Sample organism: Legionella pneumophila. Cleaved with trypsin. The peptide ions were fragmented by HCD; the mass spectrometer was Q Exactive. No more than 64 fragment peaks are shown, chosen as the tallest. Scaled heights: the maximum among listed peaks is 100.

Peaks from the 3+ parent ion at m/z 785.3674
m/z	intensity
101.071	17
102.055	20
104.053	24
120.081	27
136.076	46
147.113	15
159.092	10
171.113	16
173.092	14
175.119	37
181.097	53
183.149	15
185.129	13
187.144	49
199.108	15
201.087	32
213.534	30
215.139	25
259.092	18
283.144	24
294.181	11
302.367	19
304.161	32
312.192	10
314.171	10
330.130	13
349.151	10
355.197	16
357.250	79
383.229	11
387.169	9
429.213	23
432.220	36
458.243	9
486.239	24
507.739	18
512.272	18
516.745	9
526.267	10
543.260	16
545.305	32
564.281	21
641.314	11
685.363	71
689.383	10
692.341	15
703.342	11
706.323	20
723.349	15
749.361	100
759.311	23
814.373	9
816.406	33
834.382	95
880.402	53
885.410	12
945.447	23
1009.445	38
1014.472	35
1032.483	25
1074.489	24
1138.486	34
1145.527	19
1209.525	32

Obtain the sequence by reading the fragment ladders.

With a charge of 3+, the precursor at m/z 785.3674 amounts to 2353.080 Da as a neutral molecule.

The y ions, taken from the C-terminus, build up from water plus a proton (19.018):
y1 175.119: +156.101 = R
y2 304.161: +129.042 = E
y3 432.220: +128.059 = Q
y4 545.305: +113.085 = L/I
y5 692.341: +147.036 = M(+15.99)
y6 749.361: +57.020 = G
y7 880.402: +131.041 = M
y8 1009.445: +129.043 = E
y9 1138.486: +129.041 = E
y10 1209.525: +71.039 = A
Delta (MH+ - last y): 1144.56 = an unresolved gap

b ions read from the N-terminal end; the starting point is a proton (1.007):
b 387.169: +386.162 = an unresolved gap
b 486.239: +99.070 = V
b 543.260: +57.021 = G
b 706.323: +163.063 = Y
b 834.382: +128.059 = Q
b 1032.483: +198.101 = perhaps P + T (order unknown)

Given the precursor mass, the b ion at 1032.483 and the y ion at 1209.525 break bonds that are 113.09 apart: L/I

The steps fix [gap 386.162]VGYQ[gap 198.101]LAEEMGM[+15.9949]LQER, where a mass stands for residues that they leave open. L stands for leucine or isoleucine, which have the same mass.

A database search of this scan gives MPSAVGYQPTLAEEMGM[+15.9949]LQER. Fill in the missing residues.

The gap of 386.162 is MPSA, calculated 386.162.
The gap of 198.101 is PT, calculated 198.100.
Peptide mass: 2353.075 Da (calculated).

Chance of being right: 99%
Ion assignments: [(749.361, "y6"), (834.382, "b8"), (685.363, "y6-CH4SO"), (880.402, "y7"), (181.097, "int. PT-H2O"), (187.144, "int. TL-CO"), (136.076, "imm Y"), (1009.445, "y8"), (175.119, "y1"), (432.220, "y3"), (1014.472, "b10-H2O"), (1138.486, "y9"), (816.406, "y7-CH4SO"), (1209.525, "y10"), (304.161, "y2"), (201.087, "int. AE"), (545.305, "y4"), (215.139, "int. TL"), (1032.483, "b10"), (104.053, "imm M"), (486.239, "b5"), (1074.489, "y9-CH4SO"), (945.447, "y8-CH4SO"), (102.055, "imm E"), (706.323, "b7"), (1145.527, "y10-CH4SO"), (259.092, "int. EE"), (512.272, "int. PTLAE"), (101.071, "imm Q"), (355.197, "int. PSAV"), (543.260, "b6"), (171.113, "int. AV"), (199.108, "int. PT"), (692.341, "y5"), (173.092, "int. AE-CO"), (185.129, "int. LA"), (330.130, "int. AEE"), (383.229, "int. PTLA"), (641.314, "int. PTLAEE"), (294.181, "int. PTL-H2O"), (349.151, "int. GYQ"), (312.192, "int. PTL"), (314.171, "int. LAE"), (387.169, "b4"), (458.243, "a5")]